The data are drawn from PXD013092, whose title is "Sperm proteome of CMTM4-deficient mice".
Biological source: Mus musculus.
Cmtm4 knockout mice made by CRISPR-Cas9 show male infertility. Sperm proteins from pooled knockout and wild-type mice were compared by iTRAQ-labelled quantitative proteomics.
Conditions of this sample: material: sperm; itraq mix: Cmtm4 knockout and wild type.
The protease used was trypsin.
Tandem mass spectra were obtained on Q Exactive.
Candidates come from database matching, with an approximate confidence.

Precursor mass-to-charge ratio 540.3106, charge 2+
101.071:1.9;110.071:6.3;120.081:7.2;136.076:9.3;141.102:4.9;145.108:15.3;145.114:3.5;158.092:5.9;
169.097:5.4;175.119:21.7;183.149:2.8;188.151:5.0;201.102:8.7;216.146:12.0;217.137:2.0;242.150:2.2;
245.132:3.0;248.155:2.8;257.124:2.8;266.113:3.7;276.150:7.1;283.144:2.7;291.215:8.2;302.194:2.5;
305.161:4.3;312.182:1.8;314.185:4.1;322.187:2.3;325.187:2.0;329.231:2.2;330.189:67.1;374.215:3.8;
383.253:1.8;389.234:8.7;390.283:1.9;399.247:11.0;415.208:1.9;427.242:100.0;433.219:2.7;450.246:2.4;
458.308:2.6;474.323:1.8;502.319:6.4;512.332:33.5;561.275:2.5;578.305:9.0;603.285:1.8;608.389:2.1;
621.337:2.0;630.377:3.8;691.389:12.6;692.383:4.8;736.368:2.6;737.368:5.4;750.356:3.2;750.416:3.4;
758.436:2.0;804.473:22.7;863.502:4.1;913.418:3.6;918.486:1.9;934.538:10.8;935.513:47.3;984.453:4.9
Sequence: (+144.10)-MLIQQFR
Conf.: 99%
Runners-up: none found
Formula: C46[13C]3H82N13[15N]O11S
Theoretical neutral mass: 1078.6079 Da
Explained intensity: 26%
Taxon: Mus musculus
Neutral mass: 1078.607 Da
Order not fixed by the main ion series: none
Peak annotations:
101.071:1.9 imm(Q);110.071:6.3 none;120.081:7.2 imm(F);136.076:9.3 none;141.102:4.9 none;145.108:15.3 whole tag;145.114:3.5 none;158.092:5.9 y1-NH3;
169.097:5.4 none;175.119:21.7 y1;183.149:2.8 none;188.151:5.0 none;201.102:8.7 none;216.146:12.0 none;217.137:2.0 none;242.150:2.2 none;
245.132:3.0 none;248.155:2.8 a1;257.124:2.8 none;266.113:3.7 none;276.150:7.1 b1;283.144:2.7 none;291.215:8.2 none;302.194:2.5 none;
305.161:4.3 y2-NH3;312.182:1.8 none;314.185:4.1 none;322.187:2.3 y2;325.187:2.0 none;329.231:2.2 none;330.189:67.1 none;374.215:3.8 none;
383.253:1.8 none;389.234:8.7 b2;390.283:1.9 none;399.247:11.0 none;415.208:1.9 none;427.242:100.0 none;433.219:2.7 y3-NH3;450.246:2.4 y3;
458.308:2.6 none;474.323:1.8 a3;502.319:6.4 b3;512.332:33.5 none;561.275:2.5 y4-NH3;578.305:9.0 y4;603.285:1.8 none;608.389:2.1 none;
621.337:2.0 none;630.377:3.8 b4;691.389:12.6 y5;692.383:4.8 none;736.368:2.6 none;737.368:5.4 none;750.356:3.2 none;750.416:3.4 none;
758.436:2.0 b5;804.473:22.7 y6;863.502:4.1 none;913.418:3.6 none;918.486:1.9 none;934.538:10.8 none;935.513:47.3 none;984.453:4.9 none